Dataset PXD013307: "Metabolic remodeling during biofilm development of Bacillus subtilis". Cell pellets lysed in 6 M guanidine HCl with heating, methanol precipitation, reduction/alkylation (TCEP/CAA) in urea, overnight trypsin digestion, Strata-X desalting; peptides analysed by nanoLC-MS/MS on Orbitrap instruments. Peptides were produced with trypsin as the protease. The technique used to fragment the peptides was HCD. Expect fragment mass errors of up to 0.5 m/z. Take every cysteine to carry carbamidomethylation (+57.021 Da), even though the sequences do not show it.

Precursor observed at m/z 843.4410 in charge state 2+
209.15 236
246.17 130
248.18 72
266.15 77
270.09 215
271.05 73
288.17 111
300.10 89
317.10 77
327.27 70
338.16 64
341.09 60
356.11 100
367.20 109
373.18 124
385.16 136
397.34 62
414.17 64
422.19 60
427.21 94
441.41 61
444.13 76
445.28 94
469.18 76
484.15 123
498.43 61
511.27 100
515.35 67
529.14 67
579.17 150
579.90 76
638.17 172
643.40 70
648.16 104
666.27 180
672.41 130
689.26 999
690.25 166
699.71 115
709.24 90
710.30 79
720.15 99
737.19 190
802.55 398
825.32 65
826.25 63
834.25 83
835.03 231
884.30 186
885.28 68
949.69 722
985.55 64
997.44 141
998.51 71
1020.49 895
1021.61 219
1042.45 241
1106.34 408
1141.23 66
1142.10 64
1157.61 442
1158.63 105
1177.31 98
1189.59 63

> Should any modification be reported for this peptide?
No reportable modification.

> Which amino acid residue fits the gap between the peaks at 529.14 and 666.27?
gap=137.13; residue=histidine (H); residue mass=137.06

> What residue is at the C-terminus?
Arginine, R.

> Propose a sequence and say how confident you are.
GTELGAHAFIPFQAAR
Certainty: confident

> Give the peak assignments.
246.17 y_2 | 270.09 b_3-H2O | 288.17 b_3 | 300.10 y_3-NH3 | 317.10 y_3 | 373.18 a_4 | 427.21 y_4-H2O | 445.28 y_4 | 511.27 b_6-H2O | 529.14 b_6 | 579.17 y_10²⁺ | 638.17 a_7 | 643.40 y_12²⁺ | 648.16 b_7-H2O | 666.27 b_7 | 672.41 y_6-NH3 | 689.26 y_6 | 690.25 y_6 M+1 | 737.19 b_8 | 802.55 y_7 | 834.25 p-H2O²⁺ | 884.30 b_9 | 885.28 b_9 M+1 | 949.69 y_8 | 997.44 b_10 | 998.51 b_10 M+1 | 1020.49 y_9 | 1021.61 y_9 M+1 | 1157.61 y_10 | 1158.63 y_10 M+1

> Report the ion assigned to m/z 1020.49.
The signal at m/z 1020.49 is annotated y_9: the last 9 residues (AFIPFQAAR), charge 1+.